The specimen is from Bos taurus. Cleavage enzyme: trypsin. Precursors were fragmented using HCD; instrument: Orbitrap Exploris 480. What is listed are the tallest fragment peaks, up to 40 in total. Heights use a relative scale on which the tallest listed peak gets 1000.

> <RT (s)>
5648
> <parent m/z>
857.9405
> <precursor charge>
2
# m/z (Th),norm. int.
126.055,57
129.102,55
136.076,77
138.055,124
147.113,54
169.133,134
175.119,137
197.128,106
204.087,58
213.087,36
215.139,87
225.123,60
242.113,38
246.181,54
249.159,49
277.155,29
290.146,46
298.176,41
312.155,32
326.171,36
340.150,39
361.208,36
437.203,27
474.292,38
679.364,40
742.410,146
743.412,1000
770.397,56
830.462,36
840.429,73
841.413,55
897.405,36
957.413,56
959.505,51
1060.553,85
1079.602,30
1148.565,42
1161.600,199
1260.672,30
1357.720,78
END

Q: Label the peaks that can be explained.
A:
m/z 129.10: y1-H2O
m/z 147.11: y1
m/z 215.14: a2
m/z 225.12: b2-H2O
m/z 246.18: y2
m/z 298.18: int PVT
m/z 312.16: int DPV
m/z 326.17: int LDP
m/z 340.15: b3-H2O
m/z 361.21: y3
m/z 437.20: b4-H2O
m/z 474.29: y4
m/z 679.36: y12²⁺
m/z 830.46: y7
m/z 959.51: y8
m/z 1060.55: y9
m/z 1161.60: y10
m/z 1260.67: y11
m/z 1357.72: y12

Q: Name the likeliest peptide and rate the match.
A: ELDPVTTEEQVLDVK (confidence 0.99)

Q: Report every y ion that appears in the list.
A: y1, y2, y3, y4, y7, y8, y9, y10, y11 and y12.

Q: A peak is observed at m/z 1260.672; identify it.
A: Peak at m/z 1260.672, assigned y11: the last 11 residues (VTTEEQVLDVK), charge 1+.